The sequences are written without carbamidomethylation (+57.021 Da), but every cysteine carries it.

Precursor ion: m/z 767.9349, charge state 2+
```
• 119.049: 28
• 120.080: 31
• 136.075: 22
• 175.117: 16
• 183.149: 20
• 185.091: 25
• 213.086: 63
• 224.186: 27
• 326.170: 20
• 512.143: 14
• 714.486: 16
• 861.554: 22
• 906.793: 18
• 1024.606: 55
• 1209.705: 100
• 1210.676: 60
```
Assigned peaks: 175.117 is y1, 714.486 is y6, 861.554 is y7, 1024.606 is y8, 1209.705 is y10, 213.086 is b2, 326.170 is b3, 185.091 is a2, 120.080 is Imm-F, 136.075 is Imm-Y
Putative peptide: DPIGQYFTLIVLR
Assignment confidence: 99%
Modifications: none
Chemical formula: C73H115N17O19
Theoretical neutral mass: 1533.8555 Da
Mass error: -0.2 ppm
Bond coverage: 6 of 12
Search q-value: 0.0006
From protein: Armadillo-like helical domain-containing protein (DDB_G0273101, Q556T7)
Species: Dictyostelium discoideum

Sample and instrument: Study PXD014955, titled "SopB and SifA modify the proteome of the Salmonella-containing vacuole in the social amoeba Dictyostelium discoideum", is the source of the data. Organisms in this study: Dictyostelium discoideum and Salmonella enterica subsp. enterica serovar Typhimurium str. 14028S. Sample details: fraction: gel slice 2. The digesting enzyme was trypsin. MS2 spectra: HCD, acquired on Q Exactive.